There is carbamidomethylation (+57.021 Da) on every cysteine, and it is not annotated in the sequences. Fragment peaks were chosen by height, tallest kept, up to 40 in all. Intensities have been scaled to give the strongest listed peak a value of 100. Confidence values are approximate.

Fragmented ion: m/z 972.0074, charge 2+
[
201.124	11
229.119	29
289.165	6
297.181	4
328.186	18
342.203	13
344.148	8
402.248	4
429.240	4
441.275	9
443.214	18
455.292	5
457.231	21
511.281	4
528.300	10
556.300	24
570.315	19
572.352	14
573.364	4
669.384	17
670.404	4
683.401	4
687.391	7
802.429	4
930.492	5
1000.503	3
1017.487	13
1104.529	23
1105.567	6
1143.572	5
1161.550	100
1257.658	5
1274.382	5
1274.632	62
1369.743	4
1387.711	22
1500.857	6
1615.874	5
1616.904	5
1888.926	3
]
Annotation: 1161.550 -> y11, 1274.632 -> y12, 229.119 -> b2, 556.300 -> b5, 1104.529 -> y10, 1387.711 -> y13, 457.231 -> internal EVDL, 443.214 -> b4, 328.186 -> b3, 669.384 -> b6, 572.352 -> y5, 1017.487 -> y9, 342.203 -> internal DLL, 201.124 -> a2, 528.300 -> a5, 344.148 -> internal EVD, 687.391 -> y6, 289.165 -> y2, 402.248 -> y3
Best match: VEVDLLIGSSQDDGLINR [very high, 99%]
Modifications: none; Elemental formula: C82H139N23O31; Mass error: -0.3 ppm; Share of listed intensity explained: 79%; Bond coverage: 12 of 17; Taxon: Homo sapiens; Order not fixed by the main ion series: V1-E2, S10-D12, G14-L15, N17-R18

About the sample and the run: organism=Homo sapiens. Precursor fragmentation: HCD.